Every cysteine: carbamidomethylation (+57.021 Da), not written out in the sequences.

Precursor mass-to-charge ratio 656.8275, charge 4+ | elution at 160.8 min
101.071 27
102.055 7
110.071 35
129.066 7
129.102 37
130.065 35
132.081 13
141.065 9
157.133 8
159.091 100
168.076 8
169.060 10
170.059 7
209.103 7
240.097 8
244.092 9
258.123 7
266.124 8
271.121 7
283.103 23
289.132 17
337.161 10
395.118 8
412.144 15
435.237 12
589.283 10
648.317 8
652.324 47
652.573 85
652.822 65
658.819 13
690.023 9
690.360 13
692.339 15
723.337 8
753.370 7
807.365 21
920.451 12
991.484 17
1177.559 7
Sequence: QGNEQLAHQLNTLWAIDEQCKK (prob. 90%)
Theoretical neutral mass: 2623.2813 Da
Mass error: -0.1 ppm
Cleavages seen: 9 of 21
Precursor neutral mass: 2623.281 Da
Peak identities:
101.071 27 a1
102.055 7 imm. E
110.071 35 imm. H
129.066 7 n/a
129.102 37 y1-H2O
130.065 35 n/a
132.081 13 n/a
141.065 9 n/a
157.133 8 n/a
159.091 100 imm. W
168.076 8 b2-H2O
169.060 10 b2-NH3
170.059 7 n/a
209.103 7 internal AH
240.097 8 n/a
244.092 9 internal NE
258.123 7 internal WA
266.124 8 internal HQ
271.121 7 n/a
283.103 23 b3-NH3
289.132 17 internal CK
337.161 10 internal AHQ
395.118 8 n/a
412.144 15 b4-NH3
435.237 12 y3
589.283 10 y9 2+
648.317 8 n/a
652.324 47 y16 3+
652.573 85 precursor-NH3 4+
652.822 65 precursor-NH3 4+ iso1
658.819 13 b12-H2O 2+
690.023 9 y17 3+
690.360 13 y17 3+ iso1
692.339 15 y5
723.337 8 b7-H2O
753.370 7 y12 2+
807.365 21 y6
920.451 12 y7
991.484 17 y8
1177.559 7 y9

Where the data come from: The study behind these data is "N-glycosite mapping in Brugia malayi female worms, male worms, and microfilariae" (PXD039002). organism=Brugia malayi. Proteolytic enzyme: trypsin. Data were collected on Q Exactive.